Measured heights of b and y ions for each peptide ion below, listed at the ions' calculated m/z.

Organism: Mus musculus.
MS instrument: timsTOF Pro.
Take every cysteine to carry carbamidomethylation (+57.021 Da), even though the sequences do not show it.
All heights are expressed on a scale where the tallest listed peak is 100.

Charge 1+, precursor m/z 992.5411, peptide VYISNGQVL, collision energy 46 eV
463.255 45 b4
530.293 27 y5
577.298 30 b5
617.325 100 y6
634.320 48 b6
730.409 53 y7
762.378 7 b7
861.446 51 b8
893.473 48 y8

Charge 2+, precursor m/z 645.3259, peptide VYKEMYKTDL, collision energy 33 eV
348.177 61 y3
391.234 22 b3
476.271 42 y4
520.277 67 b4
639.335 58 y5
651.317 63 b5
770.375 55 y6
814.380 20 b6
899.418 79 y7
942.475 31 b7
1027.513 100 y8

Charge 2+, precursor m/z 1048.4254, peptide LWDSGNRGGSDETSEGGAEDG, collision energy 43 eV
300.171 70 b2
391.146 55 y4
415.198 71 b3
505.189 92 y6
634.232 63 y7
721.263 100 y8
822.311 50 y9
829.395 34 b7
886.417 12 b8
943.438 28 b9

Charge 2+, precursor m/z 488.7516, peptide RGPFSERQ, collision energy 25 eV
303.178 64 y2
432.220 66 y3
458.251 59 b4
519.252 91 y4
545.283 61 b5
666.321 57 y5
674.326 50 b6
763.373 54 y6
820.395 100 y7
830.427 57 b7

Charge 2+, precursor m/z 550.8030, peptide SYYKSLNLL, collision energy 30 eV
542.261 85 b4
629.293 42 b5
687.440 89 y6
742.377 46 b6
850.503 68 y7
856.420 74 b7
969.504 45 b8
1013.567 100 y8

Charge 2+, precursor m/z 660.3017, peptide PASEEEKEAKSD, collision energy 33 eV
420.209 91 y4
514.214 100 b5
549.251 51 y5
806.389 21 y7
900.395 77 b8
935.432 57 y8
971.432 37 b9
1064.474 32 y9

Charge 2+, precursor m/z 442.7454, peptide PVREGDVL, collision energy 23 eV
353.230 36 b3
482.272 23 b4
539.294 24 b5
654.321 100 b6
688.362 53 y6
753.389 59 b7
787.431 33 y7

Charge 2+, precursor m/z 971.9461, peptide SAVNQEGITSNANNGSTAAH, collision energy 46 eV
399.199 88 y4
500.246 44 b5
629.289 44 b6
657.295 64 y7
771.338 100 y8
799.394 45 b8
842.375 78 y9
956.418 40 y10
1043.450 12 y11

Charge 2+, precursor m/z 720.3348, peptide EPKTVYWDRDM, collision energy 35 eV
355.198 19 b3
421.186 100 y3
456.245 69 b4
536.213 31 y4
555.314 24 b5
718.377 19 b6
722.293 53 y5
885.356 77 y6
904.456 5 b7
984.424 30 y7
1085.472 85 y8

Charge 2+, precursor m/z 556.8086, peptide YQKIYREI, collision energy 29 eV
417.246 71 y3
420.224 45 b3
533.308 41 b4
580.309 70 y4
693.393 35 y5
696.372 73 b5
821.488 100 y6
852.473 36 b6
949.547 29 y7